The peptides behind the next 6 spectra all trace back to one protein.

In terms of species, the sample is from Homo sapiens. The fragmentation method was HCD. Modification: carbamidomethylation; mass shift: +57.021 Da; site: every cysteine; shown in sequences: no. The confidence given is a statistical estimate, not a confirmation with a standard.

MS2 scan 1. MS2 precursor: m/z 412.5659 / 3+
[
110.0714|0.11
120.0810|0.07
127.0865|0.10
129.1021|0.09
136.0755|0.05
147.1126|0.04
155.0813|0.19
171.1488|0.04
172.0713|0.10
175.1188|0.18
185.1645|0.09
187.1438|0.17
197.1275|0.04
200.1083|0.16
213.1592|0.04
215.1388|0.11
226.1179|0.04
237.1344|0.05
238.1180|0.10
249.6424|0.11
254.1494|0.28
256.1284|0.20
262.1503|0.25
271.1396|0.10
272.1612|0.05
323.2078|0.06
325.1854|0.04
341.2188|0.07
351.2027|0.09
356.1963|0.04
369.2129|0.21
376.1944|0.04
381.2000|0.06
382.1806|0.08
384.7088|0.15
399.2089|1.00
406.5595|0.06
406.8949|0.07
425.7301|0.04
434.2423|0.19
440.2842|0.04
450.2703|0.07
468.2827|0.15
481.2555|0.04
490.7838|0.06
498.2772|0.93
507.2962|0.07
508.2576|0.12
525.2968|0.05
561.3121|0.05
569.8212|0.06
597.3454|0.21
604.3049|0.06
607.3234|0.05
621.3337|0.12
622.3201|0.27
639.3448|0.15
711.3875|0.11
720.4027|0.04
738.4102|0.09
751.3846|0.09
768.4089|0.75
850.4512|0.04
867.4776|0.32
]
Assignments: 175.12 y1 +R, 262.15 y2 +S, 399.21 y3 +H, 200.11 y3++, 498.28 y4 +V, 249.64 y4++, 597.35 y5 +V, 711.39 y6 +N, 356.20 y6++, 768.41 y7 +G, 384.71 y7++, 867.48 y8 +V, 434.24 y8++, 490.78 y9++ +L, 569.82 y11++ +GT, 155.08 b2 +PG, 256.13 b3 +T, 369.21 b4 +L, 468.28 b5 +V, 525.30 b6 +G, 639.34 b7 +N, 738.41 b8 +V, 381.20 y3-H2O, 382.18 y3-NH3, 481.26 y4-NH3, 751.38 y7-NH3, 376.19 y7-NH3++, 850.45 y8-NH3, 425.73 y8-NH3++, 238.12 b3-H2O, 351.20 b4-H2O, 450.27 b5-H2O, 507.30 b6-H2O, 621.33 b7-H2O, 622.32 b7-NH3, 720.40 b8-H2O, 127.09 a2, 341.22 a4, 440.28 a5, 406.56 precursor-H2O+++, 406.89 precursor-NH3+++, 172.07 internal GN, 185.16 internal LV-CO, 187.14 internal TL-CO, 197.13 internal TL-H2O, 213.16 internal LV, 215.14 internal TL, 237.13 internal VH, 254.15 internal GTL-H2O, 271.14 internal VGN, 272.16 internal GTL, 110.07 immonium H
Best candidate: PGTLVGNVVHSR (firm, 99%)

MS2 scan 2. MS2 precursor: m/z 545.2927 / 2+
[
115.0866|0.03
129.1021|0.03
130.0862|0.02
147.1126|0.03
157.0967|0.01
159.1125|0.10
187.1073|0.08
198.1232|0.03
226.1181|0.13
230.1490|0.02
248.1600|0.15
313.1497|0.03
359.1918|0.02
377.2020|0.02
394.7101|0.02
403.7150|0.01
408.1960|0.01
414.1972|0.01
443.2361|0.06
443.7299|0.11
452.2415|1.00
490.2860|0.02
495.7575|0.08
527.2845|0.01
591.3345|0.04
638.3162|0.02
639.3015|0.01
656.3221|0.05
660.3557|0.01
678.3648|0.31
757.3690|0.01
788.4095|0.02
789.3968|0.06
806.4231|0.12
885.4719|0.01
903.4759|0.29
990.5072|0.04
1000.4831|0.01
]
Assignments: 147.11 y1 +K, 248.16 y2 +T, 377.20 y3 +E, 490.29 y4 +L, 591.33 y5 +T, 678.36 y6 +S, 806.42 y7 +Q, 403.72 y7++, 903.48 y8 +P, 452.24 y8++, 990.51 y9 +S, 495.76 y9++, 187.11 b2 +VS, 129.10 y1-H2O, 130.09 y1-NH3, 230.15 y2-H2O, 359.19 y3-H2O, 660.36 y6-H2O, 788.41 y7-H2O, 789.40 y7-NH3, 394.71 y7-H2O++, 885.47 y8-H2O, 443.24 y8-H2O++, 443.73 y8-NH3++, 159.11 a2, 198.12 internal PQ-CO, 226.12 internal PQ, 313.15 internal SPQ, 414.20 internal PQST, 527.28 internal PQSTL, 656.32 internal PQSTLE
Best candidate: VSPQSTLETK (firm, 99%)

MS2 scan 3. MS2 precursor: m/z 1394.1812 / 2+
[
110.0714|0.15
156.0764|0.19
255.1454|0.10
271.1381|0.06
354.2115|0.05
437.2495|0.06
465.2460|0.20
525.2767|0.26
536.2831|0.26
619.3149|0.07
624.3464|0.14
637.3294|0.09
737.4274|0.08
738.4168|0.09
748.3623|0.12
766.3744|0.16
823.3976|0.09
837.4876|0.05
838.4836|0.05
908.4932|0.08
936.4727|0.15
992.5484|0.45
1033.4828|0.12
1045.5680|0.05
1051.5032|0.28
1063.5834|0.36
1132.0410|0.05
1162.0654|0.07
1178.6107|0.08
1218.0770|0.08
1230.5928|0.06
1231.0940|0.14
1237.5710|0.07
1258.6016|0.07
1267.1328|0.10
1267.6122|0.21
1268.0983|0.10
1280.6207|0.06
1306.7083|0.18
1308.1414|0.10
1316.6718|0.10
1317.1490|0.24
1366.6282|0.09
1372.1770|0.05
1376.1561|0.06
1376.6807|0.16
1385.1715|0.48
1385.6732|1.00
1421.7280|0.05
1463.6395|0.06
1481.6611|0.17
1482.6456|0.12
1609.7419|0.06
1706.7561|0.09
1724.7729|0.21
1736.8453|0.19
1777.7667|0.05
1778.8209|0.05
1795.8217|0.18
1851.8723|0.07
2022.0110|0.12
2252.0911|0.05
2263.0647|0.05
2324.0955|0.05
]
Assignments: 156.08 y1 +H, 255.15 y2 +V, 354.21 y3 +V, 525.28 y5 +GN, 624.35 y6 +V, 737.43 y7 +L, 838.48 y8 +T, 992.55 y10 +PG, 1063.58 y11 +A, 1178.61 y12 +D, 1306.71 y13 +K, 1421.73 y14 +D, 1736.85 y16 +WE, 1851.87 y17 +D, 2022.01 y19 +GL, 2252.09 y21 +TE, 1162.07 y22++ +A, 1230.59 y23++ +H, 465.25 b4, 536.28 b5 +A, 637.33 b6 +T, 766.37 b7 +E, 823.40 b8 +G, 936.47 b9 +L, 1051.50 b10 +D, 1237.57 b11 +W, 1366.63 b12 +E, 1481.66 b13 +D, 1609.74 b14 +K, 1724.77 b15 +D, 1795.82 b16 +A, 2263.06 b21, 1132.04 b21++, 1267.13 b24++ +GNV, 1316.67 b25++ +V, 1045.57 y11-H2O, 619.31 b6-H2O, 748.36 b7-H2O, 1033.48 b10-H2O, 1463.64 b13-H2O, 1706.76 b15-H2O, 1778.82 b16-NH3, 1258.60 b24-NH3++, 1308.14 b25-NH3++, 437.25 a4, 1385.17 precursor-H2O++, 1385.67 precursor-NH3++, 271.14 internal VGN, 110.07 immonium H, 1231.09 y23++ isotope
Best candidate: EVVHATEGLDWEDKDAPGTLVGNVVH (firm, 99%)

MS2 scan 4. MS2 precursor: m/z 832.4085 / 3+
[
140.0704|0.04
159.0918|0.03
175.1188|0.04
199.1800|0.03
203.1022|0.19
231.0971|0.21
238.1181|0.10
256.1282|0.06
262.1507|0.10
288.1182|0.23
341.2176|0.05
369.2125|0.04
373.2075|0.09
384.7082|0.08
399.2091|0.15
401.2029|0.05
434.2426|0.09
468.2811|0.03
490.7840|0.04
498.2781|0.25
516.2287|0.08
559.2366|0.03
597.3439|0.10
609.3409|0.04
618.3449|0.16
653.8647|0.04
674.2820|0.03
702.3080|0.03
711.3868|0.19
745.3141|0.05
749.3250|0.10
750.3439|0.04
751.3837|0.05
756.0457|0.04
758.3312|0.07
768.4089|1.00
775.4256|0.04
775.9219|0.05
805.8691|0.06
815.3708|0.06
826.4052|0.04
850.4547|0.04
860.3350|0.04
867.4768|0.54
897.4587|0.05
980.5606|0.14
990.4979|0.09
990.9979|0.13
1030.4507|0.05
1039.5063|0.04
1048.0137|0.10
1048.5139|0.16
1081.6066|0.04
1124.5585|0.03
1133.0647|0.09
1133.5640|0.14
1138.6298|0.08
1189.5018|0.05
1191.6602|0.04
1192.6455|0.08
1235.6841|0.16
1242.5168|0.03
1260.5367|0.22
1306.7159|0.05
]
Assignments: 175.12 y1 +R, 262.15 y2 +S, 399.21 y3 +H, 498.28 y4 +V, 597.34 y5 +V, 711.39 y6 +N, 768.41 y7 +G, 384.71 y7++, 867.48 y8 +V, 434.24 y8++, 980.56 y9 +L, 490.78 y9++, 1081.61 y10 +T, 1138.63 y11 +G, 1235.68 y12 +P, 618.34 y12++, 1306.72 y13 +A, 653.86 y13++, 775.43 y15++ +KD, 897.46 y17++ +ED, 990.50 y18++ +W, 1048.01 y19++ +D, 1133.06 y21++ +GL, 231.10 b2 +TE, 288.12 b3 +G, 401.20 b4 +L, 516.23 b5 +D, 702.31 b6 +W, 1189.50 b10, 1260.54 b11 +A, 758.33 b14++ +PGT, 751.38 y7-NH3, 850.45 y8-NH3, 609.34 y12-H2O++, 1039.51 y19-NH3++, 1124.56 y21-NH3++, 1242.52 b11-H2O, 749.33 b14-H2O++, 805.87 b15-H2O++, 203.10 a2, 373.21 a4, 826.41 precursor-H2O+++, 238.12 internal PGT-H2O, 256.13 internal PGT, 369.21 internal PGTL, 468.28 internal PGTLV, 159.09 immonium W, 775.92 y15++ isotope, 991.00 y18++ isotope, 1048.51 y19++ isotope, 1133.56 y21++ isotope
Best candidate: TEGLDWEDKDAPGTLVGNVVHSR (firm, 99%)

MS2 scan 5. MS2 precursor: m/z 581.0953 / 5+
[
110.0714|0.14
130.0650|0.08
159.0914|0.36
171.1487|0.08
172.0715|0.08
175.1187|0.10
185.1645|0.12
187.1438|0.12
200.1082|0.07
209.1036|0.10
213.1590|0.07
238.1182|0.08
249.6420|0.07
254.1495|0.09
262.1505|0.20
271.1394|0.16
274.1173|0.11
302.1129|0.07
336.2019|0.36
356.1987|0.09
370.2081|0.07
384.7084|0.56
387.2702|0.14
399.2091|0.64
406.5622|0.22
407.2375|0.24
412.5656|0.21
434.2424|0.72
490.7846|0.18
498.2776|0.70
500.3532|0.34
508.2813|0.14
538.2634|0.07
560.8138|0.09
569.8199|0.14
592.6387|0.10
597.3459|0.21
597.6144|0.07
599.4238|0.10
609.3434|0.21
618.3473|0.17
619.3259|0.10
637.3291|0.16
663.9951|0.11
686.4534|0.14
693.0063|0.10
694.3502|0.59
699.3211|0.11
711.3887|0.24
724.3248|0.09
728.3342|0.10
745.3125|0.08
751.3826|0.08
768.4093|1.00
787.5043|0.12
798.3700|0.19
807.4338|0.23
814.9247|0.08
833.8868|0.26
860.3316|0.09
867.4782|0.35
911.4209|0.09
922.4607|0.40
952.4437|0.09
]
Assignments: 175.12 y1 +R, 262.15 y2 +S, 399.21 y3 +H, 200.11 y3++, 498.28 y4 +V, 249.64 y4++, 597.35 y5 +V, 711.39 y6 +N, 356.20 y6++, 768.41 y7 +G, 384.71 y7++, 867.48 y8 +V, 434.24 y8++, 490.78 y9++ +L, 569.82 y11++ +GT, 618.35 y12++ +P, 412.57 y12+++, 336.20 b3 +VVH, 407.24 b4 +A, 508.28 b5 +T, 637.33 b6 +E, 694.35 b7 +G, 807.43 b8 +L, 922.46 b9 +D, 798.37 b14++, 833.89 b15++ +A, 751.38 y7-NH3, 560.81 y11-H2O++, 609.34 y12-H2O++, 952.44 b18-H2O++, 171.15 a2, 172.07 internal GN, 185.16 internal LV-CO, 209.10 internal HA, 213.16 internal LV, 271.14 internal VGN, 274.12 internal DW-CO, 302.11 internal DW, 370.21 internal VGNV, 110.07 immonium H, 159.09 immonium W
Best candidate: VVHATEGLDWEDKDAPGTLVGNVVHSR (firm, 99%)

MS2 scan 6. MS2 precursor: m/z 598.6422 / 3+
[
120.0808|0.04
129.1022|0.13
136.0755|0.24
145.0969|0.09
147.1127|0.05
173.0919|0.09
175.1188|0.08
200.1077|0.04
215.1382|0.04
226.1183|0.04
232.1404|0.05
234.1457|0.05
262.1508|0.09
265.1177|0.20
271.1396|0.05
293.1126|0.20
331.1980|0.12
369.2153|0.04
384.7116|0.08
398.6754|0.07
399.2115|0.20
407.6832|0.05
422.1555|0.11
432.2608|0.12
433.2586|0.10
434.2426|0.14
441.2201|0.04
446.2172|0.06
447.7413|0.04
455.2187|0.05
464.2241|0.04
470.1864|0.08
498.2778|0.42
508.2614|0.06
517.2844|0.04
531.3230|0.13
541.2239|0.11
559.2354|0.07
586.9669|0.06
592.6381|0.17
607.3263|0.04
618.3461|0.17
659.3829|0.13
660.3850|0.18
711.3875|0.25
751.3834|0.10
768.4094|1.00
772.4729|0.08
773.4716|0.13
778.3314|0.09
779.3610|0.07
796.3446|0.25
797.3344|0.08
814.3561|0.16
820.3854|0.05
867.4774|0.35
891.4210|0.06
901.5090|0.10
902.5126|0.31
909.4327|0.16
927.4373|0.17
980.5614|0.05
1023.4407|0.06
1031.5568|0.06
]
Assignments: 175.12 y1 +R, 262.15 y2 +S, 399.21 y3 +H, 200.11 y3++, 498.28 y4 +V, 711.39 y6 +NV, 768.41 y7 +G, 384.71 y7++, 867.48 y8 +V, 434.24 y8++, 980.56 y9 +L, 618.35 y12++ +PGT, 517.28 y15+++ +KDA, 559.24 b5, 814.36 b8 +PGT, 407.68 b8++, 927.44 b9 +L, 464.22 b9++, 751.38 y7-NH3, 470.19 b4-H2O, 541.22 b5-H2O, 796.34 b8-H2O, 797.33 b8-NH3, 398.68 b8-H2O++, 909.43 b9-H2O, 455.22 b9-H2O++, 592.64 precursor-H2O+++, 215.14 internal TL, 226.12 internal APG, 271.14 internal VGN, 369.22 internal PGTL
Best candidate: EDKDAPGTLVGNVVHSR (firm, 99%)

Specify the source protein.
Neurexophilin-2 (NXPH2, O95156).

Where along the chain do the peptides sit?
EVVHATEGLDWEDKDAPGTLVGNVVH (24-49), VVHATEGLDWEDKDAPGTLVGNVVHSR (25-51), TEGLDWEDKDAPGTLVGNVVHSR (29-51), EDKDAPGTLVGNVVHSR (35-51), PGTLVGNVVHSR (40-51), VSPQSTLETK (171-180).

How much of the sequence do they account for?
The sequence coverage is 38 of 264 residues, equal to 14%.